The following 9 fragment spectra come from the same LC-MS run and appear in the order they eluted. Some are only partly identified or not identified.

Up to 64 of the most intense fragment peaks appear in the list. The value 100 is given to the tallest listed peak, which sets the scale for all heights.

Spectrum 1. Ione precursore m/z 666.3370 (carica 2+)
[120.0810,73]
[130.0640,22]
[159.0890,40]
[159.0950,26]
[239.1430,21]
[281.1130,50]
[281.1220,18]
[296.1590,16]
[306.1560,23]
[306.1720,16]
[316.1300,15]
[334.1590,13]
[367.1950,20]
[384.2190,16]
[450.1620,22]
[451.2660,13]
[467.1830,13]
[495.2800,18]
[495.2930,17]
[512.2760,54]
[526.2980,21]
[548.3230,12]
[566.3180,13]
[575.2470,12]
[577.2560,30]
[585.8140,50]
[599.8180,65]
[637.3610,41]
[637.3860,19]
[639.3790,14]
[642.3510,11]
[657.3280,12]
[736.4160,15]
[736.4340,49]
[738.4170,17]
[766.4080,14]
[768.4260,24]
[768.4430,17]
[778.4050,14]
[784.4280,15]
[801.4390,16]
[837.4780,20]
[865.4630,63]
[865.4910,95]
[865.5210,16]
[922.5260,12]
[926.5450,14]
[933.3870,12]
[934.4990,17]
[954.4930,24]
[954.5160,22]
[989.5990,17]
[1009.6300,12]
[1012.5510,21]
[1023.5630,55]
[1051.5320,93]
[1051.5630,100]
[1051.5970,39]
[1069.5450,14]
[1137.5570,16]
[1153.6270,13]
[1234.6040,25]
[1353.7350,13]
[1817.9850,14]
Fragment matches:
281.1130,y2
467.1830,y3
1137.5570,y10
1234.6040,y11
296.1590,b3
367.1950,b4
495.2930,b5
566.3180,b6
637.3610,b7
736.4340,b8
865.4910,b9
1051.5630,b10
526.2980,b10^2
599.8180,b11^2
548.3230,b6-H2O
837.4780,a9
1023.5630,a10
657.3280,parent-H2O^2
120.0810,immonium F
159.0890,immonium W
Assignment: PPTAKAAVEWFD
How sure: 99%
Also possible: none in contention

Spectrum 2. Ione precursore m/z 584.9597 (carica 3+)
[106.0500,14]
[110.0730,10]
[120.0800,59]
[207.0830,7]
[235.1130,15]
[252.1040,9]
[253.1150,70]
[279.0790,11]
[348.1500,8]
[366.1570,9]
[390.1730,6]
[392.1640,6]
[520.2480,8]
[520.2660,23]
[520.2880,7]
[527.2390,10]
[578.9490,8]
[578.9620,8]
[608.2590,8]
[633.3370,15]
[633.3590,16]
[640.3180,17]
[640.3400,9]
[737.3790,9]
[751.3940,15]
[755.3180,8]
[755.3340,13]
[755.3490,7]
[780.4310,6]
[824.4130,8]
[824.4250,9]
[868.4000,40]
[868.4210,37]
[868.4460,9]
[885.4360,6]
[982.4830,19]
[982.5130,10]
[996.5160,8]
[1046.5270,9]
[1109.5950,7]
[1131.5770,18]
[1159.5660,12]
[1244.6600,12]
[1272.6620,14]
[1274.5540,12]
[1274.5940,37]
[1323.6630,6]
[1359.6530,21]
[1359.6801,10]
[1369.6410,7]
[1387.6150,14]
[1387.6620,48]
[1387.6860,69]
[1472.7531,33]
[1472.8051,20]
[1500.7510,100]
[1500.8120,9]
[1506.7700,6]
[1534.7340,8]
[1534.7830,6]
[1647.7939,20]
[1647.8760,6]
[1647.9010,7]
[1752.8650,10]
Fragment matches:
106.0500,y1
253.1150,y2
885.4360,y7
1387.6860,y11
366.1570,b3
608.2590,b5
755.3340,b6
868.4210,b7
996.5160,b8
1274.5940,b10
1387.6620,b11
1500.7510,b12
1647.7939,b13
824.4130,b13^2
235.1130,y2-H2O
1506.7700,y12-H2O
348.1500,b3-H2O
1323.6630,b11-CH4SO
1369.6410,b11-H2O
1359.6801,a11
1472.7531,a12
578.9620,parent-H2O^3
1752.8650,parent
252.1040,HN internal
279.0790,M[Oxidation]M internal
390.1730,NQF internal
392.1640,M[Oxidation]MI internal
520.2660,IKM[Oxidation]M internal
527.2390,HNQF internal
737.3790,PHNQFI internal
110.0730,immonium H
120.0800,immonium F
Assignment: MPHNQFIKM[Oxidation]MIIFS
How sure: 65%
Also possible: MPHNQFIKMM[Oxidation]IIFS [35%]

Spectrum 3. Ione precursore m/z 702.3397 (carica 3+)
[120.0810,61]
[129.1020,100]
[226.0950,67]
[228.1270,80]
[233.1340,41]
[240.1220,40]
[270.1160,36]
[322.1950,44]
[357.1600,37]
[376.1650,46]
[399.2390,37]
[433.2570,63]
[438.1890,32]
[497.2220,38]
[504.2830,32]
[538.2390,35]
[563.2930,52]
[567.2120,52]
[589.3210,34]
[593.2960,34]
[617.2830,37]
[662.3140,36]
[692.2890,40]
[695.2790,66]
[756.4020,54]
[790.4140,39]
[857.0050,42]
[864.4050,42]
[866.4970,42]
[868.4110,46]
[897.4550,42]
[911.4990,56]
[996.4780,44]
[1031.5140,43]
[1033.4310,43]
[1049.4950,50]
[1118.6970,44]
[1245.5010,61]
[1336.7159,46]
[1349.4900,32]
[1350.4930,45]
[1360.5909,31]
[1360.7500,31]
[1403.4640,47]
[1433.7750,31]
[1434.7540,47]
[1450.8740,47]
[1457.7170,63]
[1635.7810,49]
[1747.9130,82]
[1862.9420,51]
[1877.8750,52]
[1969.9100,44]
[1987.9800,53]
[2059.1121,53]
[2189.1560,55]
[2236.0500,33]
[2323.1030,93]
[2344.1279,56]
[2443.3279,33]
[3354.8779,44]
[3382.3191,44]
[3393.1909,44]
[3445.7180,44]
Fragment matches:
538.2390,y9^2
1360.5909,y12
1635.7810,y14
1877.8750,y16
996.4780,y17^2
228.1270,b2
589.3210,b10^2
1987.9800,b17
1969.9100,b17-H2O
120.0810,immonium F
Assignment: INEIFKDLGM[Oxidation]MIHEQGDV
How sure: 75%
Also possible: INEIFKDLGMM[Oxidation]IHEQGDV [10%]

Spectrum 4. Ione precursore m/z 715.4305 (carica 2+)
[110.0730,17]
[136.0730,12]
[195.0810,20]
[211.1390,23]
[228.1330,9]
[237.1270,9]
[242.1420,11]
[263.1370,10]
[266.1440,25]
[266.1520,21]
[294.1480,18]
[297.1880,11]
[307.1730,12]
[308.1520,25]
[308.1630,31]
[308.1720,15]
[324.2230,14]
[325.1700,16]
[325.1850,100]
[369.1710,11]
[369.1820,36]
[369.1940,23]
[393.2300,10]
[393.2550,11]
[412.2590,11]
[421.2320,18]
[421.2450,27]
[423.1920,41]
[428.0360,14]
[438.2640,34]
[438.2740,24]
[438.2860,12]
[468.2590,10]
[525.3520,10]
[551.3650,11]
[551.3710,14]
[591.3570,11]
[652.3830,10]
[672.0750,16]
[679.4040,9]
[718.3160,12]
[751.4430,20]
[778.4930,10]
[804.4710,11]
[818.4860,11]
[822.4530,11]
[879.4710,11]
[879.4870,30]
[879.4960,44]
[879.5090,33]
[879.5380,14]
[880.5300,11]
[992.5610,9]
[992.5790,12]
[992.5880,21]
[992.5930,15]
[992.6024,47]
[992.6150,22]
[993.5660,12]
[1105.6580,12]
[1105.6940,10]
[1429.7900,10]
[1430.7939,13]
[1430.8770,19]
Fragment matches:
369.1940,y4
468.2590,y5
652.3830,y7
751.4430,y8
822.4530,y9
879.5090,y10
992.5880,y11
1105.6580,y12
325.1850,b3
438.2740,b4
551.3650,b5
679.4040,b7
778.4930,b8
195.0810,b2-NH3
307.1730,b3-H2O
308.1630,b3-NH3
421.2450,b4-NH3
591.3570,b6-NH3
297.1880,a3
228.1330,GAV internal
393.2300,VHGV internal
110.0730,immonium H
Assignment: NPLLLGAVALVHGVG
How sure: 99%
Also possible: none in contention

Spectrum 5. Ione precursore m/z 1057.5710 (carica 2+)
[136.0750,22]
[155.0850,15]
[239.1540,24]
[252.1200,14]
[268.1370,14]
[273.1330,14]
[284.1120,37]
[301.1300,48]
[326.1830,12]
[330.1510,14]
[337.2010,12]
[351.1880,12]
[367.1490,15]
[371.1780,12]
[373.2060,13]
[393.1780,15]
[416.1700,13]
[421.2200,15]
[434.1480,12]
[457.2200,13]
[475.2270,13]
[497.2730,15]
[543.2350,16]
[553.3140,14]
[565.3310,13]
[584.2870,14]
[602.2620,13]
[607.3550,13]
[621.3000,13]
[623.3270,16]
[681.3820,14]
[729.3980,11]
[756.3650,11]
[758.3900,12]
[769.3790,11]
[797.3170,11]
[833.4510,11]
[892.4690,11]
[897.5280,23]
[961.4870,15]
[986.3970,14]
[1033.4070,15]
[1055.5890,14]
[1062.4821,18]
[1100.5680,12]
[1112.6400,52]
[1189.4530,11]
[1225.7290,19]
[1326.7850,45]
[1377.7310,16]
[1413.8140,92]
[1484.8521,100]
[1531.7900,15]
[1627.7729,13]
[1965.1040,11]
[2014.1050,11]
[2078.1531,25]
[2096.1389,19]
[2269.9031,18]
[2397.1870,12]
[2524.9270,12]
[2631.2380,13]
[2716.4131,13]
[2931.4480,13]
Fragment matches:
897.5280,y8
1112.6400,y10
1225.7290,y11
1326.7850,y12
1413.8140,y13
1484.8521,y14
301.1300,b2
416.1700,b3
284.1120,b2-NH3
273.1330,a2
373.2060,TLAS internal
Assignment: NWDTLASTLSKVREQLGPV
How sure: 90%
Also possible: none in contention

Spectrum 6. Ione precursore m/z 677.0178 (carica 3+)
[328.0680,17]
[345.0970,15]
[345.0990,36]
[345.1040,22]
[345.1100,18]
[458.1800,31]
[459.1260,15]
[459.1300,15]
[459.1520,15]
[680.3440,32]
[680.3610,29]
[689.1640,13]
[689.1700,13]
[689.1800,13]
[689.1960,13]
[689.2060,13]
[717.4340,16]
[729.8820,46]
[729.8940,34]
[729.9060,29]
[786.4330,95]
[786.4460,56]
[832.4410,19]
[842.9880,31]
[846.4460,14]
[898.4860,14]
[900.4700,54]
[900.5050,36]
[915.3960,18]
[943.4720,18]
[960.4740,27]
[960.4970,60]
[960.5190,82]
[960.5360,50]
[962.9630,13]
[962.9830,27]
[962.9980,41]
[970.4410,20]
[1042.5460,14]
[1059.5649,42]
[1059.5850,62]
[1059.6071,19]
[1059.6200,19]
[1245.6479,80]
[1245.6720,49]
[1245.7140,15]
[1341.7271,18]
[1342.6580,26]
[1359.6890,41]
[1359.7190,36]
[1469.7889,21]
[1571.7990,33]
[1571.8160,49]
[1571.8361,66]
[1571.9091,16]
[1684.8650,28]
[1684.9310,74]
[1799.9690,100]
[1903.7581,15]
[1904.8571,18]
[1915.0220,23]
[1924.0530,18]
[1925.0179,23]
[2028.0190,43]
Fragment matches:
717.4340,y6
846.4460,y7
960.5190,y8
1059.5850,y9
1245.6479,y10
1359.6890,y11
680.3610,y11^2
729.8940,y12^2
1571.8361,y13
786.4330,y13^2
1684.9310,y14
842.9880,y14^2
1799.9690,y15
900.4700,y15^2
1915.0220,y16
345.1040,b3
458.1800,b4
970.4410,b8
943.4720,y8-NH3
1042.5460,y9-NH3
1341.7271,y11-H2O
1342.6580,y11-NH3
328.0680,b3-NH3
Assignment: NDDIIVNWVNETLREAK
How sure: 99%
Also possible: none in contention

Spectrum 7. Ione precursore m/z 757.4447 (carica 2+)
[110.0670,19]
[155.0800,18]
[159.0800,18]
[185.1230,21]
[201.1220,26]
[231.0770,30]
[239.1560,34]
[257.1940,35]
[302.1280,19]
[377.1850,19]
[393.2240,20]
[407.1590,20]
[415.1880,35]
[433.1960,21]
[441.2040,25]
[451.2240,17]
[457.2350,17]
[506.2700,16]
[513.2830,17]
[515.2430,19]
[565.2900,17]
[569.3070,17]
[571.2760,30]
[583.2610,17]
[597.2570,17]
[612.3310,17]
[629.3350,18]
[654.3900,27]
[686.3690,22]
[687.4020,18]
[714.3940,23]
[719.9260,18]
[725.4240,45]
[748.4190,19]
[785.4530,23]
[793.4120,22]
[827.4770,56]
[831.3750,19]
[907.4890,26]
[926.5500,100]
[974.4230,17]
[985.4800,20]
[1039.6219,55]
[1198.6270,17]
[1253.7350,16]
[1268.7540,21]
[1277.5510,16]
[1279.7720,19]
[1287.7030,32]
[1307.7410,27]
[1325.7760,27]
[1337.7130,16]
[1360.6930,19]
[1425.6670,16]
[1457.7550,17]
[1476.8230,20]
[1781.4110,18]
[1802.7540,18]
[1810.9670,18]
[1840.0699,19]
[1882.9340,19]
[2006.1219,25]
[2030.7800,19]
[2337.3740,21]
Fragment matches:
687.4020,y8
714.3940,b7
827.4770,b8
926.5500,b9
1039.6219,b10
1268.7540,b13
1325.7760,b14
719.9260,b15^2
457.2350,y6-H2O
1307.7410,b14-H2O
654.3900,b14-H2O^2
Assignment: KSLAGWALVLAGTGIG
How sure: 90%
Also possible: none in contention

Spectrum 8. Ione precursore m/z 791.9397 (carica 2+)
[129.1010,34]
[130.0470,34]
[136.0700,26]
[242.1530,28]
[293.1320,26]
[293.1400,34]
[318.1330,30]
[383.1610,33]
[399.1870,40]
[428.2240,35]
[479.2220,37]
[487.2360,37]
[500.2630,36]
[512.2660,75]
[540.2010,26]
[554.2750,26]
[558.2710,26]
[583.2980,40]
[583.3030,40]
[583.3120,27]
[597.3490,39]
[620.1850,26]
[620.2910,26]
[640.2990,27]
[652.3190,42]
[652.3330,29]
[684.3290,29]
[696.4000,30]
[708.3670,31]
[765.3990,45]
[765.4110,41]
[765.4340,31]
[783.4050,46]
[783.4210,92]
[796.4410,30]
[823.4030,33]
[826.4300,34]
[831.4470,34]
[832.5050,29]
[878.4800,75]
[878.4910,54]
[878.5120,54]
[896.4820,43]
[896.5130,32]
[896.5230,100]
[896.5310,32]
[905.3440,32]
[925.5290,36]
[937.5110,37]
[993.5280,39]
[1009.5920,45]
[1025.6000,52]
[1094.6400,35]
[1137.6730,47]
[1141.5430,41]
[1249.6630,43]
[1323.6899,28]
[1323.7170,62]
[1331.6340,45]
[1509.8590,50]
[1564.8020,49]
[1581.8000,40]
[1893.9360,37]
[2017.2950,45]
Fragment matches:
696.4000,b7
783.4210,b8
896.5130,b9
1009.5920,b10
1137.6730,b11
1323.7170,b13
130.0470,y1-NH3
242.1530,y2-H2O
428.2240,y4-H2O
765.4110,b8-H2O
878.4910,b9-H2O
Assignment: LPVSEVASILQADLQ
How sure: 90%
Also possible: none in contention

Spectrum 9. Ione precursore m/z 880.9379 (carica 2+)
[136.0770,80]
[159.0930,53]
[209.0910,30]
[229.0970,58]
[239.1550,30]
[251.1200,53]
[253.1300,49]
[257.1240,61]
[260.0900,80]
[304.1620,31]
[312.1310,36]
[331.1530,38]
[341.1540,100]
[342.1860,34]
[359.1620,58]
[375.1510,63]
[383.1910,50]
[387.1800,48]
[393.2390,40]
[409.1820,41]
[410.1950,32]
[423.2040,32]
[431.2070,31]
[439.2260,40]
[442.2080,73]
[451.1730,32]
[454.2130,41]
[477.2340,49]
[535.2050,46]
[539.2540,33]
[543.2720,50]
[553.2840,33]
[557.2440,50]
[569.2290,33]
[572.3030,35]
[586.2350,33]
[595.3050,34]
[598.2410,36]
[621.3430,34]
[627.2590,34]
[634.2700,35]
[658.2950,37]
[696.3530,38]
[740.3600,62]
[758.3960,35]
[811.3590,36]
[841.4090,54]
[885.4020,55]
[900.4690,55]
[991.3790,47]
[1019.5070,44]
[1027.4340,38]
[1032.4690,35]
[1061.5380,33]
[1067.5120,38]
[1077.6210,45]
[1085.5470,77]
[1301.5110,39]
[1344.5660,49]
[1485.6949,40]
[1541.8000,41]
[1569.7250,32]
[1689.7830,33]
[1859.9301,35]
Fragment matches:
304.1620,y2
1689.7830,y16
359.1620,b3
758.3960,b7
900.4690,b9
1085.5470,b11
658.2950,y6-H2O
341.1540,b3-H2O
442.2080,b4-H2O
740.3600,b7-H2O
1067.5120,b11-H2O
257.1240,QGA internal
260.0900,SGD internal
159.0930,immonium W
Assignment: ATWTIQGAANALSGDVW
How sure: 90%
Also possible: none in contention

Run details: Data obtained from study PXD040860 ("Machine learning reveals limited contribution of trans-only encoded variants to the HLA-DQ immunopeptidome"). Sample organism: Homo sapiens. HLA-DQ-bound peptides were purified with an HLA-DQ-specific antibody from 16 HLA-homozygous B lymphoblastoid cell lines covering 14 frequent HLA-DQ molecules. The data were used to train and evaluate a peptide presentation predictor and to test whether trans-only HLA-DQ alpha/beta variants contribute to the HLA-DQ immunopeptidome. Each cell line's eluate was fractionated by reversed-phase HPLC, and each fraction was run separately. The sample: run type: fraction series; strain: IHW09013; material: HLA-homozygous B lymphoblastoid cells; medium: RPMI with 15% fetal bovine serum and sodium pyruvate; extract: HLA-DQ-bound peptides (SPVL3 antibody affinity eluate); fraction: RP-HPLC fraction 27. No enzymatic digestion preceded the measurement of these peptides. Instrument: TripleTOF 5600.